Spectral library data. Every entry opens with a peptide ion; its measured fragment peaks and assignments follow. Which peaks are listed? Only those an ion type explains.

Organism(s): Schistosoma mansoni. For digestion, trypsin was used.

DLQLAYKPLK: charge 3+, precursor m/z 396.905
    84.045 [13] = immonium Q-NH3
    84.081 [32] = immonium K-NH3
    86.097 [93] = immonium L/I
    88.040 [15] = a1
    101.071 [8] = immonium Q
    129.102 [54] = y1-H2O
    130.086 [15] = y1-NH3
    136.076 [24] = immonium Y
    147.113 [22] = y1
    183.150 [8] = int PL-CO
    201.123 [100] = a2
    211.144 [6] = int PL
    214.155 [10] = int LQ-CO
    229.118 [7] = b2
    242.150 [7] = int LQ
    260.197 [6] = y2
    292.166 [6] = int YK
    339.239 [10] = y3-H2O
    357.250 [52] = y3
    485.344 [16] = y4
    648.409 [20] = y5
    719.445 [34] = y6
Estimated probability: 99%

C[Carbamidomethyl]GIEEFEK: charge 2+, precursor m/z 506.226
    84.045 [10] = immonium E-H2O
    84.081 [28] = immonium K-NH3
    86.097 [100] = immonium L/I
    102.055 [14] = immonium E
    129.102 [22] = y1-H2O
    130.086 [19] = y1-NH3
    133.043 [33] = a1
    147.113 [29] = y1
    190.064 [10] = a2
    218.059 [37] = b2
    258.144 [11] = y2-H2O
    259.093 [10] = int EE
    276.155 [11] = y2
    277.118 [8] = int EF
    303.149 [7] = a3
    331.142 [16] = b3
    423.223 [18] = y3
    552.267 [15] = y4
    663.297 [21] = y5-H2O
    681.309 [41] = y5
    794.393 [15] = y6
    851.414 [22] = y7
Estimated probability: 99%

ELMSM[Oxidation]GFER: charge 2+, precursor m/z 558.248
    84.045 [21] = immonium E-H2O
    86.097 [100] = immonium L/I
    102.055 [11] = a1
    104.053 [47] = immonium M
    120.081 [11] = immonium F
    175.119 [19] = y1
    215.139 [51] = a2
    225.123 [7] = b2-H2O
    243.134 [14] = b2
    304.161 [4] = y2
    508.252 [38] = y4
    591.289 [11] = y5-CH4SO
    655.289 [13] = y5
    678.321 [70] = y6-CH4SO
    742.316 [41] = y6
    809.361 [53] = y7-CH4SO
    873.361 [20] = y7
Estimated probability: 99%

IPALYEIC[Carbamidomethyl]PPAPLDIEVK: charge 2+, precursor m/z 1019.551
    147.113 [8] = y1
    183.149 [8] = a2
    246.181 [8] = y2
    282.182 [47] = b3
    367.273 [9] = a4
    395.264 [9] = b4
    445.245 [14] = int PALY
    574.287 [36] = int PALYE
    659.378 [11] = a6
    687.371 [24] = b6
    813.472 [29] = y7
    981.559 [13] = y9
    1078.617 [100] = y10
    1238.639 [16] = y11
Estimated probability: 99%